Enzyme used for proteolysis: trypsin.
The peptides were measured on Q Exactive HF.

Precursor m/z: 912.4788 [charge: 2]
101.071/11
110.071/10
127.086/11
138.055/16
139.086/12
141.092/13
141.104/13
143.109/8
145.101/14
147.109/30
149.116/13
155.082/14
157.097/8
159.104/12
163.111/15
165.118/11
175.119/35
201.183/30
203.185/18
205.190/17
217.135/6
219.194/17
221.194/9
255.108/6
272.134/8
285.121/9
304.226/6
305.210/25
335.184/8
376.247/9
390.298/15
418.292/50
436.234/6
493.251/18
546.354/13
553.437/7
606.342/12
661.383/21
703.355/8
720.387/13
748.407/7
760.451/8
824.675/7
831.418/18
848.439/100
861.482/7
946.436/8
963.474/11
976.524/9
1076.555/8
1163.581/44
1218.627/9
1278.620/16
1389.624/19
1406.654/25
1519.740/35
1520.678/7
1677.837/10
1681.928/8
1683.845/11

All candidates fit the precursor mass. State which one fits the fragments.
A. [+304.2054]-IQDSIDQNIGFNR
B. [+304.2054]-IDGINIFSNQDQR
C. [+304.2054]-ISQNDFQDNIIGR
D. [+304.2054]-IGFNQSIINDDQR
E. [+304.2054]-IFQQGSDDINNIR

A ([+304.2054]-IQDSIDQNIGFNR).

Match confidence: very high, 99%
Peak labels: 848.439 -> y7, 418.292 -> b1, 1163.581 -> y10, 175.119 -> y1, 1406.654 -> y12, 661.383 -> b3, 1389.624 -> y12-NH3, 831.418 -> y7-NH3, 493.251 -> y4, 1278.620 -> y11, 390.298 -> a1, 720.387 -> y6, 546.354 -> b2, 606.342 -> y5, 963.474 -> y8, 101.071 -> imm(Q), 976.524 -> b6, 1218.627 -> b8, 1076.555 -> y9, 946.436 -> y8-NH3, 703.355 -> y6-NH3, 272.134 -> y2-NH3, 748.407 -> b4, 861.482 -> b5, 436.234 -> y3